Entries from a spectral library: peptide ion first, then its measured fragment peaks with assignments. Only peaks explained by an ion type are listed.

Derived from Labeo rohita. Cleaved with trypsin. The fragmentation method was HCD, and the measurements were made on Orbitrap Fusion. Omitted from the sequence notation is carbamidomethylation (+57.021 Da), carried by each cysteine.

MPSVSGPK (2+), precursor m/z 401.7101
104.05 / 57 = M immonium
129.10 / 54 = y1-H2O+
130.09 / 15 = y1-NH3+
147.11 / 18 = y1+
201.10 / 4 = a2+
226.15 / 8 = y2-H2O+
229.10 / 4 = b2+
244.16 / 19 = y2+
284.16 / 5 = y3-NH3+
301.19 / 23 = y3+
336.19 / 59 = y7++
370.21 / 4 = y4-H2O+
371.19 / 4 = y4-NH3+
388.22 / 37 = y4+
487.29 / 16 = y5+
574.32 / 80 = y6+
653.35 / 8 = y7-H2O+
671.37 / 100 = y7+
Certainty: 0.99